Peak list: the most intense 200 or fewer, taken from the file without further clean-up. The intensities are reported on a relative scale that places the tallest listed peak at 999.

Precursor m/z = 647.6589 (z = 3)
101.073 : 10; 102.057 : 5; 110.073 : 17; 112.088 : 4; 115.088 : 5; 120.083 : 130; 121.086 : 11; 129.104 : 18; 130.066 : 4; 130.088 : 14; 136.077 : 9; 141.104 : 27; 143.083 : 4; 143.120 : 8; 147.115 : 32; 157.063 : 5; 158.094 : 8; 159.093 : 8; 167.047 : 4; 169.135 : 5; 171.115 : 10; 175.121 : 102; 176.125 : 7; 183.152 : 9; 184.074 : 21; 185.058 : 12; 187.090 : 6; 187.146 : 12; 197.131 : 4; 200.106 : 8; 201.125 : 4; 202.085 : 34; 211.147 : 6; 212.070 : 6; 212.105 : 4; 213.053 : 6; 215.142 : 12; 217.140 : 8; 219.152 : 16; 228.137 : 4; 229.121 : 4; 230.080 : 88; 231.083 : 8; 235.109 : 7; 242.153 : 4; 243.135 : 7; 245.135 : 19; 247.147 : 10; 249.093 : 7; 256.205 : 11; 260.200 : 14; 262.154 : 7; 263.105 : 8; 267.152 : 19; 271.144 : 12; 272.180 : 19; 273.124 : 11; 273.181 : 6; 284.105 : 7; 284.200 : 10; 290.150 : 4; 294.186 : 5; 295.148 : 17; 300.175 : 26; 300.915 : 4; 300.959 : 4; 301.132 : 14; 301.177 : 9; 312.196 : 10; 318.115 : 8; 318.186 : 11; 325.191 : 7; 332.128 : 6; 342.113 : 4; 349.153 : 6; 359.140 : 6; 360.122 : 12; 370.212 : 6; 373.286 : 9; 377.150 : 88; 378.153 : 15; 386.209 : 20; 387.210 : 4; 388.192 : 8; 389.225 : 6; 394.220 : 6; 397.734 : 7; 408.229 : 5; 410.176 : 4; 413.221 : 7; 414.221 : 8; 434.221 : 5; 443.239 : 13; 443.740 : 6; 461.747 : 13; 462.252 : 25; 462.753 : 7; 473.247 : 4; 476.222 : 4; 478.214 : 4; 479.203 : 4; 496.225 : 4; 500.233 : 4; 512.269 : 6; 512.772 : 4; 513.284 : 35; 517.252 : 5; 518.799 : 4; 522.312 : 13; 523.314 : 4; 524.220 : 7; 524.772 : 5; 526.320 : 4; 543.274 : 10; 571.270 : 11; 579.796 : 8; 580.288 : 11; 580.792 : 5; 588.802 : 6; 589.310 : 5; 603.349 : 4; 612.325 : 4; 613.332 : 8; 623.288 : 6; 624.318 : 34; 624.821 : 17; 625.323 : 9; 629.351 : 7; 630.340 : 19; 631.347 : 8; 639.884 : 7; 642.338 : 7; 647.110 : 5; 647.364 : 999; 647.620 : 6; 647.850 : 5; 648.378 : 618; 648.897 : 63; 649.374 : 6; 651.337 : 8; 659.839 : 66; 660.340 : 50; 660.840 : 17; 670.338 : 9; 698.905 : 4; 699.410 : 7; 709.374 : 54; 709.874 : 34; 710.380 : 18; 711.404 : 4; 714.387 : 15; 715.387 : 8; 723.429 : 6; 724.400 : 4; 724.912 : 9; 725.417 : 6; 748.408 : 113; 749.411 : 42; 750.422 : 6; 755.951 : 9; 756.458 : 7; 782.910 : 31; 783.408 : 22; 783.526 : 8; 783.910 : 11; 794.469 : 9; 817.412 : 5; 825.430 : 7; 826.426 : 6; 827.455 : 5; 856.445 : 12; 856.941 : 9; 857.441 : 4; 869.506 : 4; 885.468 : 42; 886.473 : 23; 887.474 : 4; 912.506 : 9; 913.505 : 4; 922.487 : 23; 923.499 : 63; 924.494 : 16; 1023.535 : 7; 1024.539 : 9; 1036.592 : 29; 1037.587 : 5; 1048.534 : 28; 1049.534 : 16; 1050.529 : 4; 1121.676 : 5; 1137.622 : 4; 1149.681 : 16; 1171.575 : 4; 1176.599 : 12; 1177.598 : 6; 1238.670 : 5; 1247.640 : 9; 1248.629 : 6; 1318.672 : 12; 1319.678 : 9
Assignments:
ion	m/z
Q immonium	101.073
E immonium	102.057
H immonium	110.073
R-NH3 immonium	112.088
int AA-CO	115.088
F immonium	120.083
F immonium iso1	121.086
Y immonium	136.077
int AA	143.083
int VA-CO	143.120
y1-NH3	158.094
int VA	171.115
y1	175.121
y1 iso1	176.125
int AQ	200.106
int LS	201.125
a2	202.085
b2-H2O	212.070
b2-NH3	213.053
int FV-CO	219.152
b2	230.080
b2 iso1	231.083
int DF-CO	235.109
int VAA	242.153
int FV	247.147
y2	262.154
int DF	263.105
int FF-CO	267.152
int AAQ	271.144
int FF	295.148
int YH	301.132
int FVA	318.186
a3	349.153
b3-H2O	359.140
b3-NH3	360.122
int VAAQ	370.212
b3	377.150
b3 iso1	378.153
int FVAA	389.225
int FFV	394.220
int DFF	410.176
y7²⁺	443.239
y7²⁺ iso1	443.740
a4	496.225
int AQYH	500.233
y4	522.312
y4 iso1	523.314
b4	524.220
y8²⁺	524.772
y9-H2O²⁺	579.796
y9-NH3²⁺	580.288
y9-NH3²⁺ iso1	580.792
y9²⁺	588.802
b5	623.288
y10²⁺	624.318
y10²⁺ iso1	624.821
y10²⁺ iso2	625.323
y11²⁺	659.839
y11²⁺ iso1	660.340
y11²⁺ iso2	660.840
y12²⁺	709.374
y12²⁺ iso1	709.874
y12²⁺ iso2	710.380
y6	748.408
y6 iso1	749.411
y13²⁺	782.910
y13²⁺ iso1	783.408
y13²⁺ iso2	783.910
y14²⁺	856.445
y14²⁺ iso1	856.941
y14²⁺ iso2	857.441
y7	885.468
y7 iso1	886.473
y7 iso2	887.474
y8	1048.534
y8 iso1	1049.534
y8 iso2	1050.529
y9	1176.599
y9 iso1	1177.598
y10	1247.640
y11	1318.672
y11 iso1	1319.678
Proposed peptides:
#1 NDFFVAAQYHPEFLSR: firm
Mods: none
Theoretical neutral mass: 1939.9217 Da
Mass error: +17.1 ppm
Matched intensity: 36%
Bond coverage: 12 of 15
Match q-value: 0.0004
Measured neutral mass: 1939.955 Da
Residues whose order the peaks leave open: N1-D2, P11-E12, F13-L14

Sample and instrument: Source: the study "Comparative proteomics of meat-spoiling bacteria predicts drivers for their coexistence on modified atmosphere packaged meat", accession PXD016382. The sample: material: bacterial cells; medium: meat simulation medium; time: exponential growth phase. Enzyme used for proteolysis: trypsin. The measurements used Q Exactive HF-X as the mass spectrometer and HCD for fragmentation.